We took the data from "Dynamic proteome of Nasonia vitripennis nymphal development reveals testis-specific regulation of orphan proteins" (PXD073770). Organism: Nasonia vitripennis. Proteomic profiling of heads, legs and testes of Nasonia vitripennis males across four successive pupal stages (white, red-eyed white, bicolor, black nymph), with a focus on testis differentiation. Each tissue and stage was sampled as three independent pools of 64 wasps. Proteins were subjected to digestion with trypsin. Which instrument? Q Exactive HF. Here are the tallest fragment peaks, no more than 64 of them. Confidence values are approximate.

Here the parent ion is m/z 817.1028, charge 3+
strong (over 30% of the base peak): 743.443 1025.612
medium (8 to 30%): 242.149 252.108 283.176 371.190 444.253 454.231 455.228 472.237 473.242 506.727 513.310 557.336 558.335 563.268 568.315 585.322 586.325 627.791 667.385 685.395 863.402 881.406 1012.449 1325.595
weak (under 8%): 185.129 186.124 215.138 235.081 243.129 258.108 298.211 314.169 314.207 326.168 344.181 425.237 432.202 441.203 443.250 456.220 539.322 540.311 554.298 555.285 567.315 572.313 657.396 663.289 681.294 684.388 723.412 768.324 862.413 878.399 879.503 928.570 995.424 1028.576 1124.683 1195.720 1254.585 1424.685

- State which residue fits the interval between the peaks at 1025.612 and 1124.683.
  Here the gap is 99.071, a match for valine (V) with its residue mass of 99.068.

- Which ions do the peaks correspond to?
  743.443 is y7, 928.570 is y9, 1025.612 is y10, 513.310 is y10 2+, 1124.683 is y11, 1195.720 is y12, 252.108 is b2, 681.294 is b6, 768.324 is b7, 881.406 is b8, 441.203 is b8 2+, 1012.449 is b9, 506.727 is b9 2+, 563.268 is b10 2+, 1254.585 is b11, 627.791 is b11 2+, 1325.595 is b12, 1424.685 is b13, 235.081 is b2-NH3, 663.289 is b6-H2O, 863.402 is b8-H2O, 432.202 is b8-H2O 2+, 995.424 is b9-NH3, 186.124 is internal GK, 283.176 is internal PGK, 314.169 is internal LEA

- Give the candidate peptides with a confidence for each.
  NHNDTVSLMLEAVPGKPPVFGVK
P(correct): 99%
Also possible: -

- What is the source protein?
  Uncharacterized protein (A0A7M7LKT4), residues 420 to 442 (not unique: other genes encoding it, 1).

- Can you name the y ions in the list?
  y7, y9, y10, y11 and y12.